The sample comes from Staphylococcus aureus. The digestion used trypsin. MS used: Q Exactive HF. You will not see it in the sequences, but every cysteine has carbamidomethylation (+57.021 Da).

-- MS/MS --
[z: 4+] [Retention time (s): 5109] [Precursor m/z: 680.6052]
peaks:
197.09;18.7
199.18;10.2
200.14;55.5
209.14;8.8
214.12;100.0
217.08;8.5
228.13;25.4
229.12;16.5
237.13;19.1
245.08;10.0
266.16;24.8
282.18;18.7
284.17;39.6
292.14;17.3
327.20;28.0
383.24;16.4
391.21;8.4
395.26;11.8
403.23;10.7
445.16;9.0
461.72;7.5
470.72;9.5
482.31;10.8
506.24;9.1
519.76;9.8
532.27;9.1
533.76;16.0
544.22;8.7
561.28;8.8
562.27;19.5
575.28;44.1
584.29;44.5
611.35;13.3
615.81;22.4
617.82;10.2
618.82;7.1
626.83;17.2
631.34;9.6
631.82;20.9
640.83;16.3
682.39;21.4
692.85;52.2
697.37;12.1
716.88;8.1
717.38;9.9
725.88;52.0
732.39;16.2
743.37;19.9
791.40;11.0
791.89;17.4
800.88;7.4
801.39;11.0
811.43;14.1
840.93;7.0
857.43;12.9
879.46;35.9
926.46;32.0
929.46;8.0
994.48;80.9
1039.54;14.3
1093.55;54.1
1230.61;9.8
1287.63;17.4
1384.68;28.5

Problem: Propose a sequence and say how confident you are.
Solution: NIVAHHEAGHTIIGMVLDEAEVVHK (confident)

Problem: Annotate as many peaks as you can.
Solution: 200.14 is a2, 209.14 is int(VH-28), 217.08 is int(DE-28), 228.13 is b2, 229.12 is int(LD), 237.13 is int(VH), 245.08 is int(DE), 266.16 is y2-18, 284.17 is y2, 327.20 is b3, 383.24 is y3, 445.16 is int(DEAE), 482.31 is y4, 533.76 is b10(2+), 575.28 is b11-18(2+), 584.29 is b11(2+), 611.35 is y5, 631.82 is b12-18(2+), 640.83 is b12(2+), 682.39 is y6, 697.37 is b13(2+), 716.88 is b14-18(2+), 717.38 is b14-18(2+) 13C, 725.88 is b14(2+), 791.40 is b15(2+), 811.43 is y7, 840.93 is b16(2+), 926.46 is y8, 929.46 is b9, 1039.54 is y9

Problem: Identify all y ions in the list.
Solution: y2, y3, y4, y5, y6, y7, y8 and y9.